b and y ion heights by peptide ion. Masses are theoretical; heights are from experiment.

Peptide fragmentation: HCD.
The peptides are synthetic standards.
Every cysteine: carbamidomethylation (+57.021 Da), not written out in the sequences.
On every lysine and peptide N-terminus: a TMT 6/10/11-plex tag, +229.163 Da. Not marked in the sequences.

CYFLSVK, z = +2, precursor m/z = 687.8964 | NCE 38
376.276 10000 y1
390.201 10000 b1
475.344 3101 y2
553.264 5098 b2
562.376 6499 y3
675.460 3401 y4
700.333 5498 b3
813.417 3301 b4
822.529 2200 y5
900.449 2400 b5
985.592 1500 y6
999.517 700 b6

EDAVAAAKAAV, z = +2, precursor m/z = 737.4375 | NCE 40
359.213 2900 b1
474.240 10000 b2
545.277 5698 b3
607.861 4600 b8²⁺
617.418 1801 y4
643.379 3000 b9²⁺
644.345 5298 b4
678.898 1600 b10²⁺
715.382 4800 b5
759.493 1600 y6
786.419 3999 b6
830.530 2200 y7
857.457 2300 b7
929.598 700 y8
1000.635 1100 y9
1115.662 600 y10

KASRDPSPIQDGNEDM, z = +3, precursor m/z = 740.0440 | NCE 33
150.058 4583 y1
265.085 3749 y2
294.218 556 b1²⁺
329.736 417 b2²⁺
394.128 417 y3
451.303 972 b4²⁺
508.816 10000 b5²⁺
587.428 694 b1
600.859 4305 b7²⁺
649.385 556 b8²⁺
705.927 6942 b9²⁺
769.956 6803 b10²⁺
827.470 7220 b11²⁺
855.981 3193 b12²⁺
913.002 4722 b13²⁺
977.523 2500 b14²⁺
1016.625 1111 b5
1035.037 2776 b15²⁺
1202.499 694 y11

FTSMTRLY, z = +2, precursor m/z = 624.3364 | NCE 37
182.081 1899 y1
295.165 1700 y2
377.239 3101 b1
451.266 800 y3
477.257 10000 b6²⁺
478.286 2100 b2
533.799 1400 b7²⁺
552.314 900 y4
565.318 6099 b3
683.354 900 y5
696.359 8501 b4
770.387 2900 y6
797.406 3799 b5
871.434 5898 y7

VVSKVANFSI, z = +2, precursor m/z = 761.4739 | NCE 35
132.102 100 y1
219.134 700 y2
329.239 6499 b1
366.202 200 y3
428.307 2700 b2
486.336 4600 b5²⁺
515.339 700 b3
521.855 4600 b6²⁺
578.876 10000 b7²⁺
652.411 4700 b8²⁺
695.927 3501 b9²⁺
872.597 300 b4
971.665 300 b5
1007.609 200 y7
1042.703 200 b6
1094.641 500 y8
1156.745 200 b7
1193.709 500 y9